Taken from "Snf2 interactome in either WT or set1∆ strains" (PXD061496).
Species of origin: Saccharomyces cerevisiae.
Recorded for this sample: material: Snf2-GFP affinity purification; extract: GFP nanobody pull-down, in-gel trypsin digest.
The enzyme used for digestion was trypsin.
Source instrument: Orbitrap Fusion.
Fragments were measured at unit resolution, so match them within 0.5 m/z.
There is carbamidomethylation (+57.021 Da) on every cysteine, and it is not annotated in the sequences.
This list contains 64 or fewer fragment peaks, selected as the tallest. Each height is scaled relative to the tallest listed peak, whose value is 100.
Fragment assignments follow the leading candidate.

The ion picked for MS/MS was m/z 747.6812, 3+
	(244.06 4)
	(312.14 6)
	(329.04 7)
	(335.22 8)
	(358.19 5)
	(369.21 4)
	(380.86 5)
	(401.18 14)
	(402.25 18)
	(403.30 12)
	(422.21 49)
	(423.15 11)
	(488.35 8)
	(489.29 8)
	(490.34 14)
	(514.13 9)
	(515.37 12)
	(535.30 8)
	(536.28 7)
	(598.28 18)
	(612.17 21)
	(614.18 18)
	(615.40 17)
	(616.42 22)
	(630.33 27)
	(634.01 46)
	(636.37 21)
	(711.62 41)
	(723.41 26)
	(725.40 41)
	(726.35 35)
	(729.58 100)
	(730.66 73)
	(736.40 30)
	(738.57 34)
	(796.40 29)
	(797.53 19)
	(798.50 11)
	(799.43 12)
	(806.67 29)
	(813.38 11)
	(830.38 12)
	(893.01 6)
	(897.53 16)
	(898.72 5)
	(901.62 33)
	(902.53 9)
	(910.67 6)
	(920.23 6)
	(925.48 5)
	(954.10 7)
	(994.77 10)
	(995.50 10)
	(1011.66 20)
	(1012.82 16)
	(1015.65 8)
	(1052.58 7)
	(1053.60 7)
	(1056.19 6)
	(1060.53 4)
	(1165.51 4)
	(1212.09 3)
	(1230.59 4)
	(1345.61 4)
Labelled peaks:
- 335.22: y3
- 422.21: y4
- 535.30: y5
- 636.37: y6
- 796.40: y7
- 897.53: y8
- 1011.66: y9
- 614.18: y11^2+
- 806.67: y15^2+
- 630.33: b6
- 830.38: b8
- 1015.65: b10
- 1230.59: b12
- 723.41: b14^2+
- 910.67: b17^2+
- 954.10: b18^2+
- 369.21: b4-NH3
- 725.40: b7-H2O
- 813.38: b8-NH3
- 995.50: b19-H2O^2+
- 358.19: a4
- 901.62: b17-H2O^2+ or b9
- 423.15: y4 isotope
- 797.53: y7 isotope
- 898.72: y8 isotope
- 1012.82: y9 isotope
Call: ISNAN[Deamidated]EISANTNNTCTISTSK (confidence 55%) / ISN[Deamidated]ANEISANTNNTCTISTSK (confidence 40%)
Localization is not certain.
Protein's organism: Saccharomyces cerevisiae
Neutral mass: 2240.022 Da